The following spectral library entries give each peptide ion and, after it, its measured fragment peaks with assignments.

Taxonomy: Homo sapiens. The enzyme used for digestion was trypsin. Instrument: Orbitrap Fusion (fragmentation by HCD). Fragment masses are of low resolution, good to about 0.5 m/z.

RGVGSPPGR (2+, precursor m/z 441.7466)
pic 128.93 / 16
pic 157.02 / 29 y1-H2O
pic 169.43 / 10
pic 172.13 / 13
pic 175.12 / 100 y1
pic 176.03 / 26
pic 195.13 / 11
pic 198.22 / 12
pic 208.95 / 10
pic 213.65 / 38 y4++
pic 252.32 / 27
pic 263.60 / 38
pic 268.54 / 38
pic 269.22 / 13
pic 312.12 / 30 y3-NH3
pic 327.27 / 14
pic 329.26 / 12 y3
pic 346.38 / 12
pic 354.60 / 23
pic 370.15 / 40 b4
pic 371.48 / 15
pic 384.09 / 20
pic 409.32 / 16
pic 410.15 / 12
pic 412.83 / 12
pic 420.88 / 41
pic 427.28 / 16
pic 429.25 / 12
pic 432.96 / 79 p-H2O++
pic 433.81 / 93
pic 457.24 / 72 b5
pic 458.37 / 20 b5 M+1
pic 509.24 / 9
pic 513.46 / 15 y5
pic 524.40 / 11
pic 542.16 / 24
pic 552.53 / 23
pic 562.23 / 12
pic 639.40 / 13
pic 651.08 / 34
pic 663.66 / 17
pic 666.28 / 10
pic 669.67 / 12
pic 680.30 / 19
pic 691.37 / 15 b8-NH3
pic 708.55 / 55 b8
pic 725.61 / 6
pic 726.60 / 31 y8
pic 727.27 / 31
pic 806.58 / 12
pic 823.69 / 28
Match confidence: 99%